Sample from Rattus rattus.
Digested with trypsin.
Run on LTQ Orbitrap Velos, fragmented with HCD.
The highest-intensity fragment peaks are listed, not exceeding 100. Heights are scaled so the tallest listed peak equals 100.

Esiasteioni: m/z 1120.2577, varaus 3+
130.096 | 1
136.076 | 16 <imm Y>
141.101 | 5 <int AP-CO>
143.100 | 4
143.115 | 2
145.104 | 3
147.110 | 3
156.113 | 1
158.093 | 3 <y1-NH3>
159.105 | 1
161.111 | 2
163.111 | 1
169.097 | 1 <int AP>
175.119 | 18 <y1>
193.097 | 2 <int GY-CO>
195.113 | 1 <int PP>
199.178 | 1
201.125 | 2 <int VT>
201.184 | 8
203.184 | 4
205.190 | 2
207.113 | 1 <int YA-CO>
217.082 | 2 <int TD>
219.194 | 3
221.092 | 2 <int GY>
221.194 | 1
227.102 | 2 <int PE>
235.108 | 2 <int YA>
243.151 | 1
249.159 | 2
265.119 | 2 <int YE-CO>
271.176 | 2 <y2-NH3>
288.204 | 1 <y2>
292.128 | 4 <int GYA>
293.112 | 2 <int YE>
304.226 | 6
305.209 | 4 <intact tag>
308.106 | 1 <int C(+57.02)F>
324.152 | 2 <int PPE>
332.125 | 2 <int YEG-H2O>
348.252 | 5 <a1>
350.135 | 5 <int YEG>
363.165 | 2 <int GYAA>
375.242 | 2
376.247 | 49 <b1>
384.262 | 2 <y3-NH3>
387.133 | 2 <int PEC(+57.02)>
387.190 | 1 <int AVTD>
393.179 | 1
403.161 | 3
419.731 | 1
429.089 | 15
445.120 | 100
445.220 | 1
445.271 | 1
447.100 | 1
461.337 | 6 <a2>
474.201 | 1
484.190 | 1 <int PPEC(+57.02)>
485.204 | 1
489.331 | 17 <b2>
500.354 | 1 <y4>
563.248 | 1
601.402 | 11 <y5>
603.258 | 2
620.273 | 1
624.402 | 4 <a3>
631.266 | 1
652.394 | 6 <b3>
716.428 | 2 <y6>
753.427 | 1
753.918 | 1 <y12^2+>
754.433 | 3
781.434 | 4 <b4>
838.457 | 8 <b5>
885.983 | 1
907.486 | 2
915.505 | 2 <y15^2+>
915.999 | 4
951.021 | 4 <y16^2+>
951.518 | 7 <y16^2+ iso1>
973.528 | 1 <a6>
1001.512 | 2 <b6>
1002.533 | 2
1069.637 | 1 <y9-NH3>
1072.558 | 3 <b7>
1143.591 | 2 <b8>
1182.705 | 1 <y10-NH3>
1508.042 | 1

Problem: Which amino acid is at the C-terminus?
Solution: R, arginine.

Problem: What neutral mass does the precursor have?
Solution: Neutral mass: 3357.751 Da; formula: (m/z − 1.00728) × 3.

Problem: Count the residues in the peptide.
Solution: Residues: 27.

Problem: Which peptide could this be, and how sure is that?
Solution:
* (+304.21)-ALYEGYAAVTDAPPEC(+57.02)FLTLRDTVLLR [secure]